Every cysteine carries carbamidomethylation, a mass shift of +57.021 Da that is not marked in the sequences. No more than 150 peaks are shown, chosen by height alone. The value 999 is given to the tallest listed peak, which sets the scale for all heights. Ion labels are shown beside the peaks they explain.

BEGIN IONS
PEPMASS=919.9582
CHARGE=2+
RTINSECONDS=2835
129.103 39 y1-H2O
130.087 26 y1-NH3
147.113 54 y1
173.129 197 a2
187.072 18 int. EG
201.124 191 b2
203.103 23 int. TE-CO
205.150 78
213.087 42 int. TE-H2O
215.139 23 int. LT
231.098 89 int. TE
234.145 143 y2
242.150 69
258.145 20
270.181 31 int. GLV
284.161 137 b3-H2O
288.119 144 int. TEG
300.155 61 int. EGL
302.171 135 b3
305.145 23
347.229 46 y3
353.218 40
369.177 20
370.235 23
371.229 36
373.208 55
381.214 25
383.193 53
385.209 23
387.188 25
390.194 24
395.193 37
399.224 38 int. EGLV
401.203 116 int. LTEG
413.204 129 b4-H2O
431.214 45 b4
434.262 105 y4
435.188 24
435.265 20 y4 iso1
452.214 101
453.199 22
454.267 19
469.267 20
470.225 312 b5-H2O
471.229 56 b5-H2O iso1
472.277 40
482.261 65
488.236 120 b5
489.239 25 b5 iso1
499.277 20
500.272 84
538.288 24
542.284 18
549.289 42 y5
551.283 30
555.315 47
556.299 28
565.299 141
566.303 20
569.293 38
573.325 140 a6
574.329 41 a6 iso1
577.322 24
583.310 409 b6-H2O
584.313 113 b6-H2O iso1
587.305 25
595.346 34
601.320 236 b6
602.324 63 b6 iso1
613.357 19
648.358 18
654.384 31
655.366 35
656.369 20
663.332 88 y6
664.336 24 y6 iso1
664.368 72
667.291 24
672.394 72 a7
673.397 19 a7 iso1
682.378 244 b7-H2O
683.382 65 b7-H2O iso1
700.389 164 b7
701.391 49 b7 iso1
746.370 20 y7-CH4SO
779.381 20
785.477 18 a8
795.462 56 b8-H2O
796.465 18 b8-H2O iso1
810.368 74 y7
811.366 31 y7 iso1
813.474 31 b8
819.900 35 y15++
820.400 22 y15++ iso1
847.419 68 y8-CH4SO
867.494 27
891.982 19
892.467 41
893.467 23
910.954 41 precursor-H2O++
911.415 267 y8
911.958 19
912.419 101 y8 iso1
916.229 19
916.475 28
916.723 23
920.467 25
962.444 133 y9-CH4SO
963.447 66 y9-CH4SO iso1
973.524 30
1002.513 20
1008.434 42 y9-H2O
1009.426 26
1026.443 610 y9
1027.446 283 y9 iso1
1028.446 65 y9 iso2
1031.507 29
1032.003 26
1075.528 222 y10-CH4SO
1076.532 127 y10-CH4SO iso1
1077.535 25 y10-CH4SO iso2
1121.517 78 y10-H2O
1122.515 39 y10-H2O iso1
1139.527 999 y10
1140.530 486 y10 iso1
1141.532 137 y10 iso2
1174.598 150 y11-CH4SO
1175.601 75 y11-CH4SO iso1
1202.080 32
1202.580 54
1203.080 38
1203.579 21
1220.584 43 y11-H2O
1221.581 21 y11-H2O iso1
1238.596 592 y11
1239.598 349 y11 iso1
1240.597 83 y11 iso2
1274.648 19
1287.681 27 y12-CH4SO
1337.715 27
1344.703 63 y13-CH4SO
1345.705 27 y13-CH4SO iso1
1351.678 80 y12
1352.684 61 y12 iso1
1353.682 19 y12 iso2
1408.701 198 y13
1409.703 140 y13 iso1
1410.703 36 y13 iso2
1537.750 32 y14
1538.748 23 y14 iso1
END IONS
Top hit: SLTEGLVLDTM[Oxidation]NDSLSK (prob. 0.99)
PTMs: oxidation on M11 | Molecular formula: C76H131N19O31S | Calculated monoisotopic mass: 1837.8979 Da | Matched intensity: 83% | Species: Homo sapiens | Order not shown by the fragments: S1-L2

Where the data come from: Source species: Homo sapiens. Sample details: strain: U2OS; material: cells; method: Q Exactive HF; fraction: F2. The protease used was trypsin. The fragments were produced by HCD.